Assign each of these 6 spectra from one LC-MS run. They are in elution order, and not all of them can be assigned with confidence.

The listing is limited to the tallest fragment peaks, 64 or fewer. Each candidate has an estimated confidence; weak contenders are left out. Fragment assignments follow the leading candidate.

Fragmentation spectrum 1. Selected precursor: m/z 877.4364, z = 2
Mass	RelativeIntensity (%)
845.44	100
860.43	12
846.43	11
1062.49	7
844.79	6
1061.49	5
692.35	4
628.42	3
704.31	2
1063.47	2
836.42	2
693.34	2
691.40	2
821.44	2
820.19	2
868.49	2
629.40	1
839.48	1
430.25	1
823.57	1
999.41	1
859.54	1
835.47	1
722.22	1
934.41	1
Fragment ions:
y3	691.40
y7	1061.49
b2	430.25
b4	692.35
b8	1062.49
b4 isotope	693.34
b8 isotope	1063.47
Proposed peptides: {"(tmt)-AEM(ox)DAAVESC(nem)K(tmt) isolated at M+1": 0.70}

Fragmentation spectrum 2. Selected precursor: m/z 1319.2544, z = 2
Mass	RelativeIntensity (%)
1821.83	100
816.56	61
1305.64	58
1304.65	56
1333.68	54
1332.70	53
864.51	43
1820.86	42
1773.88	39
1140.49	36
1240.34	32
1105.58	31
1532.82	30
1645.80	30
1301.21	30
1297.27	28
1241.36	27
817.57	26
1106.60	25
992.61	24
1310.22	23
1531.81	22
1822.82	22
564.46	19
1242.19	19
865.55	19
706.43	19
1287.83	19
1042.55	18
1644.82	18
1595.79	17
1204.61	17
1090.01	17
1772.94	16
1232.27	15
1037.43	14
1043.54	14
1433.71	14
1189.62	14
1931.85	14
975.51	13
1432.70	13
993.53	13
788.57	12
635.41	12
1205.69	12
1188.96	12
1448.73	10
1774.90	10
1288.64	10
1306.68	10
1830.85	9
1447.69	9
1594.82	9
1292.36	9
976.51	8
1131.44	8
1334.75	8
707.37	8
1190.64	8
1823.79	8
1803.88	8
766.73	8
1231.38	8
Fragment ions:
y3	564.46
y4	635.41
y5	706.43
y7	864.51
y8	992.61
y9	1105.58
y10	1204.61
y11	1332.70
y12	1447.69
y13	1594.82
y15	1820.86
y17++	1140.49
b3	816.56
b5	1042.55
b6	1189.62
b7	1304.65
b8	1432.70
b9	1531.81
b10	1644.82
b11	1772.94
y8-NH3	975.51
y15-NH3	1803.88
a3	788.57
y5 isotope	707.37
b3 isotope	817.57
y7 isotope	865.55
y8-NH3 isotope	976.51
y8 isotope	993.53
b5 isotope	1043.54
y9 isotope	1106.60
b6 isotope	1190.64
y10 isotope	1205.69
y11 isotope	1333.68
b8 isotope	1433.71
y12 isotope	1448.73
Proposed peptides: {"(tmt)-QTK(tmt)PEFDQVLQGTAASTK(tmt) isolated at M+1": 0.95}
Order not shown by the fragments: T2-K3, P4-E5, G12-T13, S16-K18

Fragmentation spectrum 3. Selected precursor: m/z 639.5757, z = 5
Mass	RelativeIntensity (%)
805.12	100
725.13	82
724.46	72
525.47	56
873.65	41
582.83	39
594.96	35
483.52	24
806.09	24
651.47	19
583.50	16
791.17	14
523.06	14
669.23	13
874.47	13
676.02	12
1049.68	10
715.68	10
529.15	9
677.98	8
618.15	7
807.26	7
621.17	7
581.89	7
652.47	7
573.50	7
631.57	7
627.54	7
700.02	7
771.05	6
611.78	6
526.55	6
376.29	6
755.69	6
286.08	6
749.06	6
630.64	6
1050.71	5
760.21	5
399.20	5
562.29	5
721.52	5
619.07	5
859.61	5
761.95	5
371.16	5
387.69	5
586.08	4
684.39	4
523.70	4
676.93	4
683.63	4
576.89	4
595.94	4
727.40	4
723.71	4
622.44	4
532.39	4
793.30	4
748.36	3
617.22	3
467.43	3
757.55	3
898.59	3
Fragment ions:
y7	1049.68
y7++	525.47
y10++	676.02
y11++	724.46
y12+++	529.15
y16+++	669.23
b9++	594.96
b10++	651.47
b13++	805.12
b14++	873.65
b14+++	582.83
b18+++	715.68
y7 isotope	1050.71
Proposed peptides: {"(tmt)-MISGRPAMDIPPIHPGMIPPK(tmt)PLIR isolated at M+1": 0.99}
Order not shown by the fragments: M1-D9, P11-I13, G16-I18, P19-R25

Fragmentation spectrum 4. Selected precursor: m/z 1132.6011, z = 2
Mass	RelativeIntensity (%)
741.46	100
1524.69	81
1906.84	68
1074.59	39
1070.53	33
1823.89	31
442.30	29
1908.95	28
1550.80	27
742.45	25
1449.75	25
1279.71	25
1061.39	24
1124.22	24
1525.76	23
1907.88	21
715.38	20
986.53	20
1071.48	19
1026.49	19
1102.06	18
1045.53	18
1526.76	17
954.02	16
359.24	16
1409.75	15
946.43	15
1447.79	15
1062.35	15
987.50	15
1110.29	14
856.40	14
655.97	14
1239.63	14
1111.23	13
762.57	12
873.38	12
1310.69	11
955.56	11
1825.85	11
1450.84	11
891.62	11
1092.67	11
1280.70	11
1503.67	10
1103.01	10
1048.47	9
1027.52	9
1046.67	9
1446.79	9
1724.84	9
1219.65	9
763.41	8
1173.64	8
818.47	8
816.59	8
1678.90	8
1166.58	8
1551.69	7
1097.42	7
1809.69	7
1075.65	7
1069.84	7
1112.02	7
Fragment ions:
y5	762.57
y6	891.62
y9	1219.65
y12	1446.79
y16	1906.84
y16++	954.02
b5	818.47
b7	946.43
b8	1045.53
b9	1173.64
y1-NH3	359.24
y7-H2O	986.53
y8-NH3	1074.59
y7-H2O isotope	987.50
b8 isotope	1046.67
y8-NH3 isotope	1075.65
y16 isotope	1907.88
Proposed peptides: {"(tmt)-QAEMEGAVQSIQ(deam)GELSK(tmt)": 0.75}

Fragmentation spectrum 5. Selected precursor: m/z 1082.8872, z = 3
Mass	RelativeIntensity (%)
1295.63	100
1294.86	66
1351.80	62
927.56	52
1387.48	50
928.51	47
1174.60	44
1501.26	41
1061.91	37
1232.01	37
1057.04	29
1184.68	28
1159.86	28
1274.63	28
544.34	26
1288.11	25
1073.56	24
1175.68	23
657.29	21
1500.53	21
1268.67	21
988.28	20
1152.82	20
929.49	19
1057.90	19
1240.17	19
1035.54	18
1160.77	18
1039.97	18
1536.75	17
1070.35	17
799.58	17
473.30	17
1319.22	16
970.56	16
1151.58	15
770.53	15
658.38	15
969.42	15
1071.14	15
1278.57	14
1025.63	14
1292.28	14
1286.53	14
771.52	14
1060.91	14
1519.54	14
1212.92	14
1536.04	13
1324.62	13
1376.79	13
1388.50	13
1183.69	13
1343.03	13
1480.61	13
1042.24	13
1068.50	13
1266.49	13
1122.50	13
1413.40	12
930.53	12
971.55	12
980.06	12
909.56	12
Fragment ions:
y4	473.30
y5	544.34
y6	657.29
y7	770.53
y9	969.42
y20++	1159.86
y22++	1288.11
b5	799.58
b6	927.56
b8	1152.82
b10	1324.62
b20++	1294.86
b24++	1500.53
b25++	1536.04
b6-H2O	909.56
Proposed peptides: {"(tmt)-LLTLEQPQGDSMM(ox)TC(nem)EQAQLLANLAR isolated at M+2": 0.55, "(tmt)-LLTLEQPQGDSM(ox)MTC(nem)EQAQLLANLAR isolated at M+2": 0.25, "(tmt)-LLTLEQPQGDSMM(ox)TC(nem)EQ(deam)AQLLANLAR isolated at M+1": 0.05}

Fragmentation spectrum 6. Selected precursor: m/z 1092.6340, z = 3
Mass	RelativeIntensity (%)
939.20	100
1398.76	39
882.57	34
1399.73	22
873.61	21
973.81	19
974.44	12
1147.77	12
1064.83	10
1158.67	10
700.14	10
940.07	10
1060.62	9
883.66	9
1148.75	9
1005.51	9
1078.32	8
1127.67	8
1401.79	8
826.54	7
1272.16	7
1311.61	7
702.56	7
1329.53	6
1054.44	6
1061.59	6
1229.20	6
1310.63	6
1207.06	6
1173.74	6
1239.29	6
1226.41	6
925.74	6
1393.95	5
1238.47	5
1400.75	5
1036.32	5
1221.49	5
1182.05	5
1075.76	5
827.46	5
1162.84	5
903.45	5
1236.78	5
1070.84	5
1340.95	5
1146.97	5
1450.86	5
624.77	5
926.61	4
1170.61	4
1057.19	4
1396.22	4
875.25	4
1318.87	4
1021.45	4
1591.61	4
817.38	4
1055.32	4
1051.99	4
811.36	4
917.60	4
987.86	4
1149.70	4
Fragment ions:
y4	702.56
y8	1060.62
y9	1173.74
y11	1398.76
y11++	700.14
y18++	1078.32
b12++	882.57
b13++	939.20
b17++	1158.67
b22++	1393.95
b12-H2O++	873.61
y8 isotope	1061.59
y11 isotope	1399.73
Proposed peptides: {"(tmt)-SNFSK(tmt)PELMASLLPQLTGAENVLK(tmt) isolated at M+1": 0.90}
Order not shown by the fragments: S1-P6, E7-L12, P14-Q15, G18-E20, N21-V22, L23-K24

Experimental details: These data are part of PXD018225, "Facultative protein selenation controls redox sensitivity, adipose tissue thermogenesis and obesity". The analysed material came from Mus musculus. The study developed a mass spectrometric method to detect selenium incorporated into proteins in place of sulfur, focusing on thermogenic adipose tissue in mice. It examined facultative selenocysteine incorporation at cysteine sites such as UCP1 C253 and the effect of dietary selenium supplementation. The proteins underwent trypsin digestion. Instrument = LTQ Orbitrap Velos; fragmentation = CID. Fragment masses are of low resolution, good to about 0.5 m/z.